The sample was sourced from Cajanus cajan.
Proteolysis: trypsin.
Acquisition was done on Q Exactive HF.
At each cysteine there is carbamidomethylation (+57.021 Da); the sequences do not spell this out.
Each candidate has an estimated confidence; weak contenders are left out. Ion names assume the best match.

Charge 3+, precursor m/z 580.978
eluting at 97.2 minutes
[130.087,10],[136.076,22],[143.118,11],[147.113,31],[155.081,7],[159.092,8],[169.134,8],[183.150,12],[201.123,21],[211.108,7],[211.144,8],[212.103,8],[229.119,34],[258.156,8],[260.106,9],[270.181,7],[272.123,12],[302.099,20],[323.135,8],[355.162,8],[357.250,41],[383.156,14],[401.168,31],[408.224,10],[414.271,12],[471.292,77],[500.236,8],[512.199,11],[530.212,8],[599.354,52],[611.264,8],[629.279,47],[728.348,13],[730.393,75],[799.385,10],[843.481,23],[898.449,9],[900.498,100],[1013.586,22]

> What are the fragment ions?
m/z 900.498: y(9)
m/z 471.292: y(5)
m/z 730.393: y(7)
m/z 599.354: y(6)
m/z 629.279: b(6)
m/z 357.250: y(3)
m/z 229.119: EV internal
m/z 147.113: y(1)
m/z 401.168: b(4)
m/z 843.481: y(8)
m/z 1013.586: y(10)
m/z 201.123: EV-CO internal
m/z 302.099: GDE internal
m/z 383.156: b(4)-H2O
m/z 728.348: b(7)
m/z 414.271: y(4)
m/z 183.150: PL-CO internal
m/z 272.123: b(3)
m/z 130.087: y(1)-NH3
m/z 260.106: MQ internal
m/z 898.449: b(9)
m/z 212.103: GGP internal
m/z 500.236: b(5)
m/z 611.264: b(6)-H2O
m/z 211.144: PL internal
m/z 211.108: EV-H2O internal
m/z 155.081: GP internal
m/z 270.181: VLG internal

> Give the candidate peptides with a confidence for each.
  VGDEVEVLGLMQGGPLK, probability 99%

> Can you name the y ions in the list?
y1, y3, y4, y5, y6, y7, y8, y9 and y10.